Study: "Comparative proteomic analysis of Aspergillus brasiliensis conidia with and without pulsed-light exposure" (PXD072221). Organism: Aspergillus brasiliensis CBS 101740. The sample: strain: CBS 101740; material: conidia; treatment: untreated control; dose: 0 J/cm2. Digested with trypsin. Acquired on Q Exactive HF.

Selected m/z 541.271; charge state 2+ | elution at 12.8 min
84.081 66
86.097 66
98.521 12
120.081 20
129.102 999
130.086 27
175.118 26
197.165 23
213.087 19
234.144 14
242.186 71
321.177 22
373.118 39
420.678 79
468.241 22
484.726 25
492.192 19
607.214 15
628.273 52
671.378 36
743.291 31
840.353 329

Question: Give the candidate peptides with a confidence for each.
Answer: LKPDC[Carbamidomethyl]FSSK [high, 99%]

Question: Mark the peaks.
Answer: 129.102 -> y1-H2O, 840.353 -> y7, 420.678 -> y7 2+, 242.186 -> b2, 84.081 -> imm(K-NH3), 86.097 -> imm(L/I), 628.273 -> y5, 373.118 -> PDC[Carbamidomethyl] internal, 743.291 -> y6, 130.086 -> y1-NH3, 484.726 -> y8 2+, 321.177 -> y3, 468.241 -> y4, 120.081 -> imm(F), 607.214 -> PDC[Carbamidomethyl]FS internal, 234.144 -> y2

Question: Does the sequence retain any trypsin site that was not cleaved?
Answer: No.